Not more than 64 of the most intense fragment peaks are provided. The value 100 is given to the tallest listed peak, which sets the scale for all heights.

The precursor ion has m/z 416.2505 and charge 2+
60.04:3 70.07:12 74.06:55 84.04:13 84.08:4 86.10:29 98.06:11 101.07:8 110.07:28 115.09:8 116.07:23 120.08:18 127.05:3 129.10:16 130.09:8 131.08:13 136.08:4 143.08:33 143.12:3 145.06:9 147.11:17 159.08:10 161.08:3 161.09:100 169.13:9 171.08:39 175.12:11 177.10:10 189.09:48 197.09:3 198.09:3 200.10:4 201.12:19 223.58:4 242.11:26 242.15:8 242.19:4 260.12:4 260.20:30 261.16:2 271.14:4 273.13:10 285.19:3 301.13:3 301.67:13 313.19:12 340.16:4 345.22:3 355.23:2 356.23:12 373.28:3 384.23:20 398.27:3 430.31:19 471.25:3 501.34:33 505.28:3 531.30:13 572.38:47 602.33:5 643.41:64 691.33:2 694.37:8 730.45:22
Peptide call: TSAAAGLLK
Probability correct: 99%
Close rivals: -
PTMs: none | Molecular formula: C36H66N10O12 | Monoisotopic mass: 830.4862 Da | Mass error: +0.3 ppm | Measured neutral mass: 830.486 Da | Order not fixed by the main ion series: none
Explained peaks: 161.09 a2; 643.41 y7; 74.06 a1; 189.09 b2; 572.38 y6; 171.08 b2-18; 143.08 AA internal; 501.34 y5; 260.20 y2; 86.10 L/I immonium; 242.11 b3-18; 730.45 y8; 430.31 y4; 147.11 y1; 129.10 y1-18; 131.08 SA-28 internal; 313.19 AAGL internal; 159.08 SA internal; 130.09 y1-17; 115.09 AA-28 internal; 260.12 b3; 84.08 K-17 immonium; 271.14 AAAG internal; 242.19 y2-18; 200.10 AAG internal; 60.04 S immonium; 373.28 y3

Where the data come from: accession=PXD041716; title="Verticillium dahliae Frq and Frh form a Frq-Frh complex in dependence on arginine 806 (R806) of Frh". Taxon: Verticillium dahliae JR2. Experimental condition: strain: JR2; material: mycelium; medium: simulated xylem medium; time: 2 days; extract: GFP pull-down eluate. enzyme=trypsin. For these measurements the instrument was Q Exactive HF. Where isotope peaks gave a fragment's charge, it was converted to its singly charged m/z.